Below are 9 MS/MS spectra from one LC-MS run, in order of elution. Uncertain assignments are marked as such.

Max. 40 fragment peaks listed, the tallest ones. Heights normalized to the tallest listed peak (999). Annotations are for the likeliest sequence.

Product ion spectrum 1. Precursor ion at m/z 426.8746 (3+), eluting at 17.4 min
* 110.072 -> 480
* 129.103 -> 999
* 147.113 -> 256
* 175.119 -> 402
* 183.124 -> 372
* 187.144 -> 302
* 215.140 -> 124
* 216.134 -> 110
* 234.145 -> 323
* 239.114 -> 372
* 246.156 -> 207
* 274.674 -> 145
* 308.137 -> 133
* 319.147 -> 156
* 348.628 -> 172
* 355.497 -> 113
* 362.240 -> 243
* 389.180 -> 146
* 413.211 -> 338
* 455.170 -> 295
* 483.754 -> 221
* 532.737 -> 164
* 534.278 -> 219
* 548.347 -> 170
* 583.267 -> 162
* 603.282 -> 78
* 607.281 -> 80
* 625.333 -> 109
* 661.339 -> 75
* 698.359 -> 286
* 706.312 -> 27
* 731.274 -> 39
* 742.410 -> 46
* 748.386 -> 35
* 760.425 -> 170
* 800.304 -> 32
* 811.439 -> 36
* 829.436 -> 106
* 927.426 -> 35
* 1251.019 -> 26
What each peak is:
ion	m/z
Imm-H	110.072
y(1)-H2O	129.103
y(1)	147.113
a(2)	187.144
b(2)	215.140
y(2)-H2O	216.134
y(2)	234.145
int TH	239.114
y(5)²⁺	274.674
y(9)³⁺	355.497
y(3)	362.240
y(10)³⁺	389.180
y(9)-H3PO4²⁺	483.754
y(9)²⁺	532.737
y(10)-H3PO4²⁺	534.278
y(5)	548.347
y(10)²⁺	583.267
b(6)	731.274
y(7)-H2O	742.410
y(7)	760.425
b(7)-H2O	800.304
y(8)-H3PO4	829.436
y(8)	927.426
Best hit: ITHS(ph)PDSVKSK [99%]
Modifications: phosphorylation on S4
Elemental formula: C51H88N15O21P
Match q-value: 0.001

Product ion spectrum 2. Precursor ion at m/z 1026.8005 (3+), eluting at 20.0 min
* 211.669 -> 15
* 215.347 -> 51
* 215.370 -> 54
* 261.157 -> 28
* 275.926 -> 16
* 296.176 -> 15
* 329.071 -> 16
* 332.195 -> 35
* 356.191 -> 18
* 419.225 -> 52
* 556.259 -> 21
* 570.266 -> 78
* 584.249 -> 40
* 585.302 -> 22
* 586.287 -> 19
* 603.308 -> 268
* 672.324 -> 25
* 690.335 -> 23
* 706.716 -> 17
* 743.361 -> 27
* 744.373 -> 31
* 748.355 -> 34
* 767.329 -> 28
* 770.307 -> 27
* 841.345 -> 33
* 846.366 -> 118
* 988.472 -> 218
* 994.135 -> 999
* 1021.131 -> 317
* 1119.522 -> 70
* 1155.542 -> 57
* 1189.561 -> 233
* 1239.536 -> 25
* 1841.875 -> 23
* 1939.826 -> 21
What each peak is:
ion	m/z
y(2)	261.157
y(3)	332.195
y(4)	419.225
b(10)²⁺	570.266
y(6)-H2O	585.302
y(6)-NH3	586.287
y(6)	603.308
y(7)-H3PO4	672.324
y(8)-H3PO4	743.361
y(7)	770.307
y(8)	841.345
b(8)	846.366
precursor-H3PO4³⁺	994.135
precursor-NH3³⁺	1021.131
b(21)²⁺	1119.522
b(23)-H3PO4²⁺	1189.561
y(19)-H3PO4	1841.875
y(19)	1939.826
Best hit: RGSQNSSEHRPPASSTSEDVKAS(ph)PSSANK [90%]
Modifications: phosphorylation on S23
Elemental formula: C119H197N42O52P
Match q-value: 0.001

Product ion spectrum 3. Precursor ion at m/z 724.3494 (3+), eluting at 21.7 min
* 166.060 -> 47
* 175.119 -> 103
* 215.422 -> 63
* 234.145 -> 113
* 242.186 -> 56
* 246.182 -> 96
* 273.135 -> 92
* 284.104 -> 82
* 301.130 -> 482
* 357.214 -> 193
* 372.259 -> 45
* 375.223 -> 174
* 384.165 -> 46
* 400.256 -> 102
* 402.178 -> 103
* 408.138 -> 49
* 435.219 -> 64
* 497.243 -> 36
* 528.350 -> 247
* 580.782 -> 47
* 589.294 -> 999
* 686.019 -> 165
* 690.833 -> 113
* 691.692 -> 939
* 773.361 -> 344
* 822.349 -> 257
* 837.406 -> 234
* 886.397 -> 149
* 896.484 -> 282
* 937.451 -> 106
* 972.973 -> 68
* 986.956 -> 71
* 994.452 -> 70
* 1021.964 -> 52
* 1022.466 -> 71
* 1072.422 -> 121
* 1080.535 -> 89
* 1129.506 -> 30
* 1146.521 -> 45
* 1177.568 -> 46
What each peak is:
ion	m/z
y(2)	234.145
int LK	242.186
a(4)	372.259
b(4)	400.256
y(4)	435.219
b(5)	528.350
y(11)-NH3²⁺	580.782
y(11)²⁺	589.294
precursor-H3PO4³⁺	691.692
y(15)-H3PO4²⁺	773.361
y(15)²⁺	822.349
y(16)²⁺	886.397
b(9)-H3PO4	896.484
b(9)	994.452
y(19)²⁺	1021.964
y(19)²⁺ 13C	1022.466
y(10)	1080.535
Best hit: KASLKPSDS(ph)PRSVSSENSSK [75%]; or KASLKPS(ph)DSPRSVSSENSSK [10%]
The fragments leave the site open.

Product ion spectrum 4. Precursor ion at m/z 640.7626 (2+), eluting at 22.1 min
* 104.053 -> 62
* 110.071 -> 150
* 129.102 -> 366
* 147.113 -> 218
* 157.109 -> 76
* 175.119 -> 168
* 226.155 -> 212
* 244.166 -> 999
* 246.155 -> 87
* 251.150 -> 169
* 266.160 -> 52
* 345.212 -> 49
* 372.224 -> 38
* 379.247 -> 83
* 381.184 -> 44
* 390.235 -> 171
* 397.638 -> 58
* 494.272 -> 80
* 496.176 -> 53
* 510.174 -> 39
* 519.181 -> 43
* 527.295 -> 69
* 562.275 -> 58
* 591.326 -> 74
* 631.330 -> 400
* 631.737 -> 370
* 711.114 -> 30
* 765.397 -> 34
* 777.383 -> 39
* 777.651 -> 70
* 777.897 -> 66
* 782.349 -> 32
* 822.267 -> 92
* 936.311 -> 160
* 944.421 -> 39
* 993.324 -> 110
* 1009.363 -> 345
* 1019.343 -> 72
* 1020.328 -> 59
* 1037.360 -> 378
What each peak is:
ion	m/z
Imm-M	104.053
y(1)-H2O	129.102
y(1)	147.113
y(2)-H2O	226.155
y(2)	244.166
y(3)	345.212
b(9)-H2O²⁺	510.174
b(9)²⁺	519.181
b(7)	822.267
b(8)	936.311
a(9)	1009.363
b(9)-H2O	1019.343
b(9)-NH3	1020.328
b(9)	1037.360
Best hit: RSE(-h2o)CNM(ox)CNTPK [45%]; or RS(-h2o)ECNM(ox)CNTPK [40%]
The fragments leave the site open.

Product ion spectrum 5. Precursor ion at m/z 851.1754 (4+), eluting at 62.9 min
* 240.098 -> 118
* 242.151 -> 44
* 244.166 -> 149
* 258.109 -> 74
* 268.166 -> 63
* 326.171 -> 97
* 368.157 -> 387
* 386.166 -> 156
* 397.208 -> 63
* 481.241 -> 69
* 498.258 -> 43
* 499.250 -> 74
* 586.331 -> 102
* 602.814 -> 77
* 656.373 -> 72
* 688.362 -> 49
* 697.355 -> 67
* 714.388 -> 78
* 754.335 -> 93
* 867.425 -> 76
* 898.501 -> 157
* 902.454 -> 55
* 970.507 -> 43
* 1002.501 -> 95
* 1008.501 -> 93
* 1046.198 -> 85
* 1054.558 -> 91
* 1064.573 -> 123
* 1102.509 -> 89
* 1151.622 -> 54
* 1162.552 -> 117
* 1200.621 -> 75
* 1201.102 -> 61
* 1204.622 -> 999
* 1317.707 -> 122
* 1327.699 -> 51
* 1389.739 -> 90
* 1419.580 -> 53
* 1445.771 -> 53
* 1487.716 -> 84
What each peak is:
ion	m/z
y(2)	244.166
b(3)	268.166
int PVE	326.171
b(4)	397.208
b(5)	498.258
y(7)	688.362
b(7)	697.355
y(9)	898.501
y(26)³⁺	902.454
b(10)	1002.501
y(11)-H3PO4	1064.573
y(23)-H3PO4²⁺	1151.622
y(11)	1162.552
y(14)-H3PO4	1389.739
y(14)	1487.716
Best hit: APVETAQPAHPSPVSVSMKPDLPS(ph)PLSSQAAPK [85%]
Modifications: phosphorylation on S24
Elemental formula: C146H238N39O50PS
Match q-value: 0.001

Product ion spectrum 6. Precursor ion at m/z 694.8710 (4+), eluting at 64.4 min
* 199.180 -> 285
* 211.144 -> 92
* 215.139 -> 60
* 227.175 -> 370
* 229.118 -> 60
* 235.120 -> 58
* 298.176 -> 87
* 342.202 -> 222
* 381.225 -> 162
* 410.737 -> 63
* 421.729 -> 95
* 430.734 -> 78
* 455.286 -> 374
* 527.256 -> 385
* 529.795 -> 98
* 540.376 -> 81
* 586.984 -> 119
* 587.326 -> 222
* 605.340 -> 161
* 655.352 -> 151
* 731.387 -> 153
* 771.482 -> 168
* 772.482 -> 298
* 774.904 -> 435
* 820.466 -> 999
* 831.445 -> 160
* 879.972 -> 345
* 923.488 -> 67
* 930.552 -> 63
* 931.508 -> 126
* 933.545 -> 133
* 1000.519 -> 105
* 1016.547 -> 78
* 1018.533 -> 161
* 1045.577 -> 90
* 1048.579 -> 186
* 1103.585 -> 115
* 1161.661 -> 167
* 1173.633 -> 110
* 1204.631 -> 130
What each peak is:
ion	m/z
b(2)	211.144
int LT	215.139
int PH	235.120
int SPL	298.176
b(9)-H2O²⁺	421.729
b(9)²⁺	430.734
y(5)	527.256
y(17)³⁺	586.984
b(6)-H2O	587.326
b(6)	605.340
y(6)	655.352
y(14)²⁺	731.387
y(15)²⁺	774.904
y(16)²⁺	831.445
y(17)²⁺	879.972
y(18)²⁺	923.488
b(11)-H2O	1000.519
y(9)	1016.547
b(11)	1018.533
y(10)	1103.585
y(11)	1204.631
Best hit: LPHASVPSAASPLSSGLTSFTLKPDGT(-h2o)R [20%]; or LPHASVPSAASPLSSGLTSFTLKPD(-h2o)GTR [20%]
The fragments leave the site open.

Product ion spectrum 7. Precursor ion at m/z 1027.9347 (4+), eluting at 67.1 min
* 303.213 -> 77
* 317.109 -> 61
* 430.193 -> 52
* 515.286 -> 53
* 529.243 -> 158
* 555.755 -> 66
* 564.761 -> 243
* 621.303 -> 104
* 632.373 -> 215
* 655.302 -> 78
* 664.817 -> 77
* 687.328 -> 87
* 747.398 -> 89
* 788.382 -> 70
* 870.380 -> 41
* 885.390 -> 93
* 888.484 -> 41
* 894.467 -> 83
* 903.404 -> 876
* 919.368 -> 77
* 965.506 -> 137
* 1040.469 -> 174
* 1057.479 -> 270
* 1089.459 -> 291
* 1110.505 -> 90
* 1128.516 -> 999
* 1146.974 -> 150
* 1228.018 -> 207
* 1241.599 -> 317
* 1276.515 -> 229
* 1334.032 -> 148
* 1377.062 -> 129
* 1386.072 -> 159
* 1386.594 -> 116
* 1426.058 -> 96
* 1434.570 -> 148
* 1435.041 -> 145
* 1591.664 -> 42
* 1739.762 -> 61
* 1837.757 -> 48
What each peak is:
ion	m/z
y(2)	303.213
int SND	317.109
int LSND	430.193
b(5)	515.286
b(11)²⁺	529.243
b(12)-H2O²⁺	555.755
b(12)²⁺	564.761
b(13)²⁺	621.303
y(5)	632.373
b(14)²⁺	664.817
b(7)	687.328
y(6)	747.398
b(8)	788.382
y(15)-H3PO4²⁺	870.380
b(9)-H2O	885.390
y(7)	894.467
b(9)	903.404
y(15)²⁺	919.368
y(8)	965.506
b(11)	1057.479
y(19)²⁺	1089.459
b(12)-H2O	1110.505
b(12)	1128.516
y(20)²⁺	1146.974
b(13)	1241.599
y(23)²⁺	1276.515
y(24)²⁺	1334.032
y(26)-NH3²⁺	1426.058
y(26)²⁺	1434.570
y(13)	1591.664
y(15)-H3PO4	1739.762
Best hit: KLSGEGDTDPGALSNDGSDDGPSVMDETS(ph)NDAFDSLERK [70%]; or KLSGEGDTDPGALSNDGSDDGPSVMDET(ph)SNDAFDSLERK [30%]
The fragments leave the site open.

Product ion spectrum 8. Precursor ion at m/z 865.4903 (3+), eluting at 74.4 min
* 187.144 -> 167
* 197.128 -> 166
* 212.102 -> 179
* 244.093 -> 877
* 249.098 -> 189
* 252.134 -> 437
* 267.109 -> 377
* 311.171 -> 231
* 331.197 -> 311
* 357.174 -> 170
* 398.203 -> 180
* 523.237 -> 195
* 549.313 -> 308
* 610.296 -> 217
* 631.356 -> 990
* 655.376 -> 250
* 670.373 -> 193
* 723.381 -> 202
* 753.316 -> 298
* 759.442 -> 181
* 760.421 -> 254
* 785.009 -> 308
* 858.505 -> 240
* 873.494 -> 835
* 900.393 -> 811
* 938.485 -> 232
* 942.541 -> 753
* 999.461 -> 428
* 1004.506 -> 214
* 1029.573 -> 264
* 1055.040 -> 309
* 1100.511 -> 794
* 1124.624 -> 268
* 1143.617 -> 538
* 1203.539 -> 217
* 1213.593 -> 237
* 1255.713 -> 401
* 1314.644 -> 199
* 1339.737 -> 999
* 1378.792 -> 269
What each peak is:
ion	m/z
int PVN	311.171
int PVNS	398.203
b(5)	549.313
y(5)	631.356
y(12)²⁺	670.373
b(8)	873.494
y(8)	942.541
y(9)	1029.573
b(11)-H2O	1124.624
y(10)	1143.617
b(12)	1255.713
y(12)	1339.737
Best hit: LAIHNPNLPATLPVNSPTLPPVRY [90%]
Modifications: none
Elemental formula: C120H192N32O32
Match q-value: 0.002

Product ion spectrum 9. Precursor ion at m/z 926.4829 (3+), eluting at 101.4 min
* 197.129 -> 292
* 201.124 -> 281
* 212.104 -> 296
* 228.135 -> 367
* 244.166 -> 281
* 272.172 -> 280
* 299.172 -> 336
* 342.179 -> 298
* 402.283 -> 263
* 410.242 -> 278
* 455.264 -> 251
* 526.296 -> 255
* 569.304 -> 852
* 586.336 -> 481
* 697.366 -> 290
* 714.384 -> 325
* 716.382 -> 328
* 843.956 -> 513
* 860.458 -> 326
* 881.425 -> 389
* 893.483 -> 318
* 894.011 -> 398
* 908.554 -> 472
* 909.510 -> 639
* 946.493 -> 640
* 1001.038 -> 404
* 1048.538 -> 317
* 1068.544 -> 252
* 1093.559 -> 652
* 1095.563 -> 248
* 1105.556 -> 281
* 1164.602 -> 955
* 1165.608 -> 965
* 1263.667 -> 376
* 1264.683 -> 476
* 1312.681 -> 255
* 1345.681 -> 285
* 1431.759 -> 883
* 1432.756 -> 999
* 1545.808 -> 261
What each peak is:
ion	m/z
int NAL	299.172
int GVNA	342.179
y(3)	402.283
b(5)	455.264
y(13)²⁺	716.382
y(8)	946.493
y(9)	1093.559
y(10)	1164.602
y(10) 13C	1165.608
y(11)	1263.667
b(12)	1345.681
y(13)	1431.759
y(13) 13C	1432.756
y(14)	1545.808
Best hit: IGVNALNFWCLNPAVAFSDINDKVR picked at isotope +1 [90%]
Modifications: none
Elemental formula: C126H194N34O35S
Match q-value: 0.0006

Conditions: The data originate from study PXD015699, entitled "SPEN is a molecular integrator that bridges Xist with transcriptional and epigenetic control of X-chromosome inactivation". Sample origin: Mus musculus. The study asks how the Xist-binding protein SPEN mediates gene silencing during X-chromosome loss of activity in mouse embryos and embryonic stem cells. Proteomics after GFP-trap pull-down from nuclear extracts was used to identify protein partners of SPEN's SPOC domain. Conditions of this sample: material: nuclear extract; extract: GFP-trap immunoprecipitate. The protease used was trypsin. Spectra were recorded on Q Exactive HF-X using HCD fragmentation.